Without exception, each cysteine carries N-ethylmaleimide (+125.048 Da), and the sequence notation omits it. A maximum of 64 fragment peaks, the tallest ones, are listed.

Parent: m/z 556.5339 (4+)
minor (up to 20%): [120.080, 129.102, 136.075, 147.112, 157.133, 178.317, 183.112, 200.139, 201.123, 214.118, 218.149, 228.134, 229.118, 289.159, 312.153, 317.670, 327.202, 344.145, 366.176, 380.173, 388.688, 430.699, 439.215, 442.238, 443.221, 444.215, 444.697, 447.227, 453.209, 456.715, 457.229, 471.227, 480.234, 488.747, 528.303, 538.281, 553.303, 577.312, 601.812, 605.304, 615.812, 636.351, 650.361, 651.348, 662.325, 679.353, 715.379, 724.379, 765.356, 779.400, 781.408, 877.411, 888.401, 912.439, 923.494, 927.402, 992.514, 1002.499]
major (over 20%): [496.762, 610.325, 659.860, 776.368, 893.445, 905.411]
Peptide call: LRDGYGNEVNLVNEFREAK [0.99]
Modifications: none
Precursor mass error: -0.7 ppm
Intensity explained: 74%
Bond coverage: 13 of 18
Species: Rhodotorula toruloides
Order not shown by the fragments: L1-G4, F15-E17
Labelled peaks: 147.112 -> y1, 218.149 -> y2, 650.361 -> y5, 779.400 -> y6, 893.445 -> y7, 447.227 -> y7++, 992.514 -> y8, 496.762 -> y8++, 553.303 -> y9++, 610.325 -> y10++, 659.860 -> y11++, 724.379 -> y12++, 781.408 -> y13++, 442.238 -> b4, 605.304 -> b5, 662.325 -> b6, 776.368 -> b7, 388.688 -> b7++, 905.411 -> b8, 453.209 -> b8++, 129.102 -> y1-H2O, 200.139 -> y2-H2O, 201.123 -> y2-NH3, 601.812 -> y10-NH3++, 651.348 -> y11-NH3++, 715.379 -> y12-H2O++, 380.173 -> b7-NH3++, 444.697 -> b8-NH3++, 577.312 -> a5, 877.411 -> a8, 214.118 -> internal VN, 228.134 -> internal NL, 229.118 -> internal EV, 327.202 -> internal VNL, 120.080 -> Imm-F, 136.075 -> Imm-Y

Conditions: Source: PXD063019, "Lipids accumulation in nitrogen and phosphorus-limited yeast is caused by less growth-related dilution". Species listed for the study: Yarrowia lipolytica and Rhodotorula toruloides. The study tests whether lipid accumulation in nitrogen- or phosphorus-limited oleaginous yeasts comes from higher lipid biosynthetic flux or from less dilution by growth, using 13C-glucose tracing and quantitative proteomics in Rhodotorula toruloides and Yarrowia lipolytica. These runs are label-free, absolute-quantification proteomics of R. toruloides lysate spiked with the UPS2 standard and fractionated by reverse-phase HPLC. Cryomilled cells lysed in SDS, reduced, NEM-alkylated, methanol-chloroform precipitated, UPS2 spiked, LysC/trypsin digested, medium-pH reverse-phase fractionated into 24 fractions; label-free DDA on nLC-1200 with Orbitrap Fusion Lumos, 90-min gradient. Sample details: strain: IFO0880; material: cells; method: label-free data-dependent acquisition, Orbitrap Fusion Lumos. Peptides were produced with trypsin as the protease. Which fragmentation method? HCD.